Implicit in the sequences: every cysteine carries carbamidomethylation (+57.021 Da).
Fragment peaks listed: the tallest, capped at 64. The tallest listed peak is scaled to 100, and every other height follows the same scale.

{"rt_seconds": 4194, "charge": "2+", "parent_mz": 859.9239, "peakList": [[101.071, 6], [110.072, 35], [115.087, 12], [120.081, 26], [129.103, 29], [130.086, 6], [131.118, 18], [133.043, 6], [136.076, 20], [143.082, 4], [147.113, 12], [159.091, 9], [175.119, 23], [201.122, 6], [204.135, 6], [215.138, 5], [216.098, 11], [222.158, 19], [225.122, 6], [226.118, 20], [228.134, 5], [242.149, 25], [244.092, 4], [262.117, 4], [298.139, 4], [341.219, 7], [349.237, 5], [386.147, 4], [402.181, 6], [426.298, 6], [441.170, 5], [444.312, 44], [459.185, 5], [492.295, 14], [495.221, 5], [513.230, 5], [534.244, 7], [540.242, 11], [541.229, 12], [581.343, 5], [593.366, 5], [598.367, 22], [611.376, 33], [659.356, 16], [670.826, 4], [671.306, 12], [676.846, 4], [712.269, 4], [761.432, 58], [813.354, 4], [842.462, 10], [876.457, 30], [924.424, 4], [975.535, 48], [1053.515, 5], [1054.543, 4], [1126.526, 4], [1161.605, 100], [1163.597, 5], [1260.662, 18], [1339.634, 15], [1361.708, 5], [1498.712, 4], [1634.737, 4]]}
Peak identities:
136.076 → immonium Y
159.091 → immonium W
175.119 → y1
201.122 → int TV
216.098 → a3
228.134 → int NI
244.092 → b3
441.170 → b5-H2O
459.185 → b5
540.242 → b6-H2O
541.229 → b6-NH3
581.343 → y5-NH3
598.367 → y5
761.432 → y6
876.457 → y7
975.535 → y8
1161.605 → y9
1260.662 → y10
1361.708 → y11
Shortlist: {"GN[+0.9840]ANTVWVDYPNIVR": 0.85, "other": 0.15}
Explained intensity: 45%
Bonds covered: 9 of 14
Protein: Pyruvate kinase PKLR (PKLR, P30613)
Order not shown by the fragments: G1-A3, P11-V14

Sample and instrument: In terms of species, the sample is from Homo sapiens. Sample conditions: material: liver tissue; method: LC-MS/MS, Q Exactive HF. enzyme=trypsin. The technique used to fragment the peptides was HCD.